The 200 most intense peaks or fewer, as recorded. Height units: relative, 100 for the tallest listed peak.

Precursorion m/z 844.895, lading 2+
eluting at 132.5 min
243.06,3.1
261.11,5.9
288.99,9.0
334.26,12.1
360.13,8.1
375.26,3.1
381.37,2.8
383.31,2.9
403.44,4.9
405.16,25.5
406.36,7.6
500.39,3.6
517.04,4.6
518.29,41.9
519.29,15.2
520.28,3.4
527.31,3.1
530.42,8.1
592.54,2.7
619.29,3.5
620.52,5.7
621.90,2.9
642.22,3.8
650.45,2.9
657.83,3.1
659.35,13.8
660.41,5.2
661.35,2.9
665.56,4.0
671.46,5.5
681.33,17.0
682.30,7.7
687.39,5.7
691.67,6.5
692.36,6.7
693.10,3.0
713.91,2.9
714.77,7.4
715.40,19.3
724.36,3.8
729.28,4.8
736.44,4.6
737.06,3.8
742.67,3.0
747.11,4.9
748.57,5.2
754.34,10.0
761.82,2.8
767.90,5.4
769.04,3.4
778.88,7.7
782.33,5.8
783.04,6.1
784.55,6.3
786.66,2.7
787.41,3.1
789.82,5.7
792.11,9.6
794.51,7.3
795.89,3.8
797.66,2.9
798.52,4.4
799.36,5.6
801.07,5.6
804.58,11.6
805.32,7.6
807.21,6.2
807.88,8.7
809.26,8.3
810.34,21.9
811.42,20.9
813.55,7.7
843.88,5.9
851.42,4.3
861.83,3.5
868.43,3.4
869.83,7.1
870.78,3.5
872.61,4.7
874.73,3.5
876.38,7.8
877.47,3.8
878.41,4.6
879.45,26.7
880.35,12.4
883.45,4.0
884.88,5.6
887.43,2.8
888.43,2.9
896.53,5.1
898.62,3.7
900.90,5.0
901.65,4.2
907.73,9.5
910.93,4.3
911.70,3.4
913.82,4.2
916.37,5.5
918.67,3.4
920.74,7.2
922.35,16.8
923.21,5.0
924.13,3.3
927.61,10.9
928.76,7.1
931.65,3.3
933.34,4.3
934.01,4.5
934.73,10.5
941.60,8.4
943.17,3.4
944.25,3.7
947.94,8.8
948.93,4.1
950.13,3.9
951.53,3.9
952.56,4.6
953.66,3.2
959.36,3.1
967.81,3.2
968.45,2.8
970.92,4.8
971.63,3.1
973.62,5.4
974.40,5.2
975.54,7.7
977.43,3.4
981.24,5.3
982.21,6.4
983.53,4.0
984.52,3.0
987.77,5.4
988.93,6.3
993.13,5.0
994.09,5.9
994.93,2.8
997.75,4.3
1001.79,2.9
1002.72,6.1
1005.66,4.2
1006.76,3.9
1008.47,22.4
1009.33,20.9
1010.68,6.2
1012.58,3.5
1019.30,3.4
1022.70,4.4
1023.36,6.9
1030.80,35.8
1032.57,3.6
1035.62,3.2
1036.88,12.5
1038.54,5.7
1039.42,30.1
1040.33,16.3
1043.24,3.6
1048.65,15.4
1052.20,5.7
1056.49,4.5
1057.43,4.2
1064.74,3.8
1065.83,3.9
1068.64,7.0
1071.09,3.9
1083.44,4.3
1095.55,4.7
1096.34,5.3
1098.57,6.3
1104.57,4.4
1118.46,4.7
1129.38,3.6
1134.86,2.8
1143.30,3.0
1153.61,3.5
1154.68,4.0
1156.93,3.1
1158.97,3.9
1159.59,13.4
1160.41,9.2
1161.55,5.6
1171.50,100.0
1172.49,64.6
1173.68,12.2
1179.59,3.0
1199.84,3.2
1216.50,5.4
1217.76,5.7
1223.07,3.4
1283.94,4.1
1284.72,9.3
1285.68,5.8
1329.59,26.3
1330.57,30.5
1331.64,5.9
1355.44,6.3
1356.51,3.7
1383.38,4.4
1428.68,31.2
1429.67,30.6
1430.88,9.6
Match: DAFAIYEGYEGLVQGG
Certainty: confident
Competing matches: none close
Chemical formula: C77H109N17O26 | Theoretical neutral mass: 1687.7730 Da | Intensity explained: 35% | Bond coverage: 10 of 15 | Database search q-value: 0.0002 | From protein: ATP-dependent 6-phosphofructokinase (pfk1, O42938) | Residues: 226-241 | Organism: Schizosaccharomyces pombe | Precursor neutral mass: 1687.775 Da | Order not shown by the fragments: D1-F3, G8-Y9, Q14-G16
Interpreted peaks: 261.11 is y(3) | 334.26 is b(3) | 360.13 is y(4) | 405.16 is b(4) | 406.36 is b(4) isotope | 518.29 is b(5) | 519.29 is b(5) isotope | 530.42 is y(6) | 659.35 is y(7) | 660.41 is y(7) isotope | 681.33 is b(6) | 682.30 is b(6) isotope | 810.34 is b(7) | 879.45 is y(9) | 880.35 is y(9) isotope | 1008.47 is y(10) | 1159.59 is b(10) | 1160.41 is b(10) isotope | 1171.50 is y(11) | 1172.49 is y(11) isotope | 1216.50 is b(11) | 1284.72 is y(12) | 1285.68 is y(12) isotope | 1329.59 is b(12) | 1428.68 is b(13) | 1429.67 is b(13) isotope

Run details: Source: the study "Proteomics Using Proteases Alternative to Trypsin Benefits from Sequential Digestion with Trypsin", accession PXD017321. The origin of the sample is Schizosaccharomyces pombe OY26. Fragmentation by CID; spectra measured on LTQ Orbitrap Elite. Fragment m/z values are accurate only to about 0.5.